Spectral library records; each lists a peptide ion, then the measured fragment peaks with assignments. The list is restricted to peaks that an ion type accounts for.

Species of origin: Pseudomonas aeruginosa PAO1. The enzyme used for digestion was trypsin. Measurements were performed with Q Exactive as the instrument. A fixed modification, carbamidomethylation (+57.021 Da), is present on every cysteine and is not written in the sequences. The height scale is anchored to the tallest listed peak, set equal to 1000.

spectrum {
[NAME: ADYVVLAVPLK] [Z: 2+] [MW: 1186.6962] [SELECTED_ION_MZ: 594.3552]
157.1329, 36 "int LA-CO"
159.0760, 48 "a2"
169.1325, 20 "int VP-CO"
183.1485, 139 "int PL-CO"
185.1282, 33 "int LA"
185.1642, 20 "int VL-CO"
187.0705, 109 "b2"
197.1282, 37 "int VP"
211.1430, 129 "int PL"
213.1588, 48 "int VL"
235.1427, 230 "int YV-CO"
260.1953, 89 "y2"
263.1378, 96 "int YV"
284.1968, 161 "int VLA"
322.1388, 23 "a3"
350.1323, 346 "b3"
357.2478, 1000 "y3"
362.2034, 37 "int YVV"
378.1646, 28 "int DYV"
381.2509, 33 "int LAVP"
383.2640, 52 "int VVLA"
421.2053, 31 "a4"
449.2012, 120 "b4"
456.3163, 122 "y4"
527.3517, 104 "y5"
640.4374, 216 "y6"
739.5066, 393 "y7"
838.5738, 86 "y8"
}
Chance of being right: 0.99

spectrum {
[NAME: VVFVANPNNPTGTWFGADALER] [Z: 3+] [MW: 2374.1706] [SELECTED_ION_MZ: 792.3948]
158.0923, 75 "y1-NH3"
159.0912, 685 "imm W"
171.1492, 477 "a2"
175.1187, 393 "y1"
199.1439, 451 "b2"
212.1023, 279 "int NP"
219.1487, 148 "int VF-CO"
247.1439, 145 "int VF"
304.1646, 140 "y2"
326.1452, 421 "int NPN"
346.2116, 488 "b3"
417.2459, 137 "y3"
488.2817, 425 "y4"
603.3101, 87 "y5"
731.3669, 1000 "y7"
878.4361, 920 "y8"
1064.5151, 365 "y9"
1222.5819, 356 "y11"
}
Chance of being right: 0.99

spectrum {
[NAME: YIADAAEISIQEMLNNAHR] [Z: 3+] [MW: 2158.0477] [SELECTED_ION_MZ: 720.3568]
175.1184, 305 "y1"
249.1589, 1000 "a2"
258.1078, 195 "int ADA"
272.1233, 90 "int AAE"
277.1542, 289 "b2"
329.1460, 56 "int ADAA"
387.1523, 61 "int DAAE"
724.3861, 169 "y6"
855.4356, 199 "y7"
984.4574, 85 "y8"
1095.5034, 83 "y9-NH3"
1112.5206, 320 "y9"
1225.6143, 188 "y10"
1226.6102, 200 "y10 M+1"
1312.6263, 404 "y11"
1425.7345, 98 "y12"
}
Chance of being right: 0.99

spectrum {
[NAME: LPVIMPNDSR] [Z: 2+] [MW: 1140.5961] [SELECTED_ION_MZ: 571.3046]
158.0918, 28 "y1-NH3"
169.1333, 537 "int PV-CO"
175.1186, 294 "y1"
183.1487, 312 "a2"
185.1646, 245 "int VI-CO"
197.1279, 604 "int PV"
211.1436, 526 "b2"
213.1592, 229 "int VI"
245.1266, 22 "y2-NH3"
262.1501, 728 "y2"
282.2175, 32 "a3"
310.2120, 710 "b3"
327.1288, 83 "int PND"
395.3005, 107 "a4"
423.2954, 98 "b4"
441.2539, 53 "int PVIM"
514.7616, 94 "y9++"
588.2719, 982 "y5"
719.3132, 651 "y6"
814.3825, 48 "y7-H2O"
832.3958, 1000 "y7"
931.4646, 534 "y8"
1028.5172, 123 "y9"
}
Chance of being right: 0.99